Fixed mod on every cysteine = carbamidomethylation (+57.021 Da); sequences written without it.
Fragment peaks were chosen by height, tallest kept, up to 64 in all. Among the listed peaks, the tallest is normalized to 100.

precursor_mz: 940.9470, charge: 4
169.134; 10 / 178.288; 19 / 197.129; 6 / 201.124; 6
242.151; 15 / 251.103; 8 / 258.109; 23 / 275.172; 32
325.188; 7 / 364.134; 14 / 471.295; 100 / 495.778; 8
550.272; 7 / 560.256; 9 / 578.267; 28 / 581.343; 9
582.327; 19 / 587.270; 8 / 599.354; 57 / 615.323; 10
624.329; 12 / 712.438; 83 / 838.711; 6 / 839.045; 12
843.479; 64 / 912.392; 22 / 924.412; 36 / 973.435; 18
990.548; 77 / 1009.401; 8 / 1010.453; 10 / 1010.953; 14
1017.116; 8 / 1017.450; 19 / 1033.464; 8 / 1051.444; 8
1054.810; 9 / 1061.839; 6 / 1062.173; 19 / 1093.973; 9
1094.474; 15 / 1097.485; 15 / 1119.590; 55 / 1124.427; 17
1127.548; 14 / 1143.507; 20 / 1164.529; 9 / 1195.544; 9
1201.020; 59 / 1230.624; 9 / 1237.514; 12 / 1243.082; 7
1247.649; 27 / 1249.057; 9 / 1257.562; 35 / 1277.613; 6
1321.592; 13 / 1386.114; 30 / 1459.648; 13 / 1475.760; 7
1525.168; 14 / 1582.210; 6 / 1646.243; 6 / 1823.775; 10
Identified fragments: {"y3 +GAK": 275.172, "y5 +PV": 471.295, "y6 +Q": 599.354, "y7 +I": 712.438, "y8 +M": 843.479, "y9 +F": 990.548, "y9++": 495.778, "y10 +E": 1119.590, "y11 +Q": 1247.649, "y11++": 624.329, "y13 +DI": 1475.760, "y29+++": 1061.839, "b2 +YS": 251.103, "b5 +MPV": 578.267, "b9": 1051.444, "b10 +I": 1164.529, "b11 +I": 1277.613, "b20++": 1093.973, "b21++ +V": 1143.507, "b22++ +D": 1201.020, "b23++ +I": 1257.562, "b24++ +Q": 1321.592, "b25++ +E": 1386.114, "b26++ +F": 1459.648, "b27++ +M": 1525.168, "y2-NH3": 201.124, "y6-NH3": 582.327, "y11-NH3": 1230.624, "y11-H2O++": 615.323, "b3-H2O": 364.134, "b5-H2O": 560.256, "b23-NH3++": 1249.057, "a5": 550.272, "internal PV-CO": 169.134, "internal PV": 197.129, "internal IQ": 242.151, "internal QE": 258.109, "internal QPV": 325.188, "internal PMMNI": 587.270, "y29+++ M+1": 1062.173, "b20++ M+1": 1094.474}
Rank 1: YSMPVPMMNIIN[Deamidated]GGEHADNNVDIQEFMIQPVGAK [0.60]; alternatively YSMPVPMMNIINGGEHADN[Deamidated]NVDIQEFMIQPVGAK [0.10]; alternatively YSMPVPMMNIINGGEHADNN[Deamidated]VDIQEFMIQPVGAK [0.10]

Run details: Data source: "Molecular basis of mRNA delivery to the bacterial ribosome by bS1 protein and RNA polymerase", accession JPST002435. The material is from Escherichia coli. Experimental condition: fraction: peptide SEC fraction 6. Digest: trypsin. The mass spectrometer used was Orbitrap Fusion Lumos, with HCD as the fragmentation method.